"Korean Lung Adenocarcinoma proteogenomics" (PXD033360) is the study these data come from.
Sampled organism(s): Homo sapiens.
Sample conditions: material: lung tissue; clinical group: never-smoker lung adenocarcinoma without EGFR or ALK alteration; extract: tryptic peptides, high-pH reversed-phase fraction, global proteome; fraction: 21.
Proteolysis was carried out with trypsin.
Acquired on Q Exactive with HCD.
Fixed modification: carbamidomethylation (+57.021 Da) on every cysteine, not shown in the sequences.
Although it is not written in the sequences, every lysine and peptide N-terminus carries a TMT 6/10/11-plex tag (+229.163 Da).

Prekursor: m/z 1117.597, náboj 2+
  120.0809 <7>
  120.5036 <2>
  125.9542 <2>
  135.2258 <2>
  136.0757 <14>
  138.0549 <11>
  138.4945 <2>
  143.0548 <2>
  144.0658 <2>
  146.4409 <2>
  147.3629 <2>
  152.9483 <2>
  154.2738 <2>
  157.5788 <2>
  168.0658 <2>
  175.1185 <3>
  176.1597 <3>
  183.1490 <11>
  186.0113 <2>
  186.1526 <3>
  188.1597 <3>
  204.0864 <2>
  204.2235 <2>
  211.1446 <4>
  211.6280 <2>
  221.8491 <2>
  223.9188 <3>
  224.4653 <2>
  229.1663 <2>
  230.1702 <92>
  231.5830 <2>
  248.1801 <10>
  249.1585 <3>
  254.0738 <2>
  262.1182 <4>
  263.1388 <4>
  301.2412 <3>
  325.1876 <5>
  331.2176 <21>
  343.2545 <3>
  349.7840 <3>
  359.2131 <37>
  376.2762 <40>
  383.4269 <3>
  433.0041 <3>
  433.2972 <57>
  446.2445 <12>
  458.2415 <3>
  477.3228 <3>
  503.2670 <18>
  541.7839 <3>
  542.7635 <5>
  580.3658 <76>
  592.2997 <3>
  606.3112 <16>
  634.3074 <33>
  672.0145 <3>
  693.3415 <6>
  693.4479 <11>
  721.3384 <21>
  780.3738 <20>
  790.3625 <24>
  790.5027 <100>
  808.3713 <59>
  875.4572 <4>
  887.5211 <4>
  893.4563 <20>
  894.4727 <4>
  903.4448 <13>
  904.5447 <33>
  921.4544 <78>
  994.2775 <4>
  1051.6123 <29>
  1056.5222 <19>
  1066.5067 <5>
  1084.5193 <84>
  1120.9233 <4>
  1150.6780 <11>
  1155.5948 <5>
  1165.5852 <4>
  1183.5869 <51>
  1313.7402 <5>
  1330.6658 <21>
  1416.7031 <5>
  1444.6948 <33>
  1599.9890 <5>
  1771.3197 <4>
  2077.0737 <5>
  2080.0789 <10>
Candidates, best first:
1) ESGMSSLYVFNPIFGK (0.99)
PTMs: only the fixed ones; Monoisotopic mass: 2233.1859 Da; Cleavages seen: 15 of 15; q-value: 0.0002; Protein match: ER membrane protein complex subunit 1 (EMC1, Q8N766); Order taken from the database: none
Peak identities: 790.50 [y5], 230.17 [intact tag], 1084.52 [b8], 921.45 [b7], 580.37 [y3], 808.37 [b6], 433.30 [y2], 1183.59 [b9], 376.28 [y1], 359.21 [b1], 904.54 [y6], 1444.69 [b11], 634.31 [b4], 1051.61 [y7], 790.36 [b6-H2O], 1330.67 [b10], 331.22 [a1], 721.34 [b5], 893.46 [a7], 780.37 [a6], 1056.52 [a8], 503.27 [b3], 606.31 [a4], 136.08 [imm(Y)], 903.44 [b7-H2O], 446.24 [b2], 183.15 [PI-CO internal], 1150.68 [y8], 693.45 [y4], 120.08 [imm(F)], 693.34 [a5], 1155.59 [a9], 1416.70 [a11], 1313.74 [y9], 1066.51 [b8-H2O], 325.19 [NPI internal], 1165.59 [b9-H2O], 262.12 [FN internal], 263.14 [YV internal], 211.14 [PI internal], 887.52 [y6-NH3], 458.24 [VFNP internal]